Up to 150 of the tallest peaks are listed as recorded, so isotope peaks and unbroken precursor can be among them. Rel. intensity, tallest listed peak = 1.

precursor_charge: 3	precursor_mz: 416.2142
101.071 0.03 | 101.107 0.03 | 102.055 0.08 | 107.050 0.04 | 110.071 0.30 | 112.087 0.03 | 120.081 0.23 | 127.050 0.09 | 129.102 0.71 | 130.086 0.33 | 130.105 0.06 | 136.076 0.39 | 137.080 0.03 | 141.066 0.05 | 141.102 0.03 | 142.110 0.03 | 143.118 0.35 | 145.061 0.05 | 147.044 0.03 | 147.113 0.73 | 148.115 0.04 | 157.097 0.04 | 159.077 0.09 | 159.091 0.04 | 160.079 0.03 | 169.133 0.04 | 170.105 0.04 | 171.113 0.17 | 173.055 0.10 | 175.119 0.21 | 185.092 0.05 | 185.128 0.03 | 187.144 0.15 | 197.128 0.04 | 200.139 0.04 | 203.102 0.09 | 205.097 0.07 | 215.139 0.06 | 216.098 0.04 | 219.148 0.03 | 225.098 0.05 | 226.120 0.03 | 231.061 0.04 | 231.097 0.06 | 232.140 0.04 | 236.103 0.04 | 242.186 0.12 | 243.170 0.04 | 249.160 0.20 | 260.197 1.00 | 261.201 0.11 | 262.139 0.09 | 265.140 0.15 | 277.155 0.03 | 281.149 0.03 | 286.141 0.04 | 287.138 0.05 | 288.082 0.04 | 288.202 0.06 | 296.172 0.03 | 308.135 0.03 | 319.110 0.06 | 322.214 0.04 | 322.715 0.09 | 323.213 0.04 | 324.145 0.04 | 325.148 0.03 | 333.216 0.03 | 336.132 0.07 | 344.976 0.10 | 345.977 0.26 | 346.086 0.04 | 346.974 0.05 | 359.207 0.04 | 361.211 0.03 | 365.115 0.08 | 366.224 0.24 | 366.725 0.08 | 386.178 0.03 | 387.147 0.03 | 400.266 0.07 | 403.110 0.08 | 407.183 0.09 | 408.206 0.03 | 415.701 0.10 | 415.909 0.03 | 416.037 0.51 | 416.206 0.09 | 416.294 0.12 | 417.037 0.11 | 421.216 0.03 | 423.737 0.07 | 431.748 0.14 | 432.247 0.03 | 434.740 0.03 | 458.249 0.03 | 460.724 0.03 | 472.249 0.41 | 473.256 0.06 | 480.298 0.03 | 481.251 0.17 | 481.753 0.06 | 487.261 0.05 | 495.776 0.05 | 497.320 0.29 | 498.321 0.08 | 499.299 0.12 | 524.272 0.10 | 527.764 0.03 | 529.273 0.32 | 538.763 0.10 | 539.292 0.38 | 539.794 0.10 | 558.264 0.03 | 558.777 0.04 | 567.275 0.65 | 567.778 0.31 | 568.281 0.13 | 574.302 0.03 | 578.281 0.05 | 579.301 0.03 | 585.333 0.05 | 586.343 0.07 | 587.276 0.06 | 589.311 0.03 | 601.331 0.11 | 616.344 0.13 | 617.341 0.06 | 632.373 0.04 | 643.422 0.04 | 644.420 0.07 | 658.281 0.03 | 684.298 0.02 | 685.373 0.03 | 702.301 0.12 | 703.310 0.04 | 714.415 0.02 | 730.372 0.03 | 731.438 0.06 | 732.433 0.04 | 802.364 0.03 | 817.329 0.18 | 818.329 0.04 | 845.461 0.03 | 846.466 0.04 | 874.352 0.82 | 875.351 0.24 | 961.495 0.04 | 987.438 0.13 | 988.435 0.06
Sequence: LGDDDVRTDLK
Confidence: 99%
Modified residues: none
Molecular formula: C51H87N15O21
Monoisotopic mass: 1245.6201 Da
Precursor error: +0.5 ppm
Matched intensity: 40%
Measured neutral mass: 1245.621 Da
Order taken from the database: R7-D9
Peak annotations:
101.107 imm K
112.087 imm R-17
129.102 y1-18
130.086 y1-17
130.105 y1-18 13C
143.118 a2
147.113 y1
148.115 y1 13C
171.113 b2
242.186 y2-18
243.170 y2-17
260.197 y2
261.201 y2 13C
286.141 b3
288.082 internal-GDD
346.086 internal-DDD
366.224 y6^2
366.725 y6^2 13C
403.110 internal-GDDD
423.737 y7^2
472.249 y8-18^2
481.251 y8^2
481.753 y8^2 13C
538.763 y9^2
558.264 y10-18^2
567.275 y10^2
567.778 y10^2 13C
568.281 y10^2 13C2
632.373 y5
714.415 y6-17
731.438 y6
846.466 y7
961.495 y8
987.438 b9
988.435 b9 13C

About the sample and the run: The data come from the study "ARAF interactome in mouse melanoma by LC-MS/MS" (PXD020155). The sample comes from Mus musculus. Recorded for this sample: strain: NRAS-mutated mouse melanoma cells; material: cultured melanoma cells; medium: HAM F-12 with 10% fetal bovine serum; extract: anti-ARAF immunoprecipitation, on-bead tryptic digest. The sample was digested using trypsin. These are HCD spectra acquired on Q Exactive HF-X.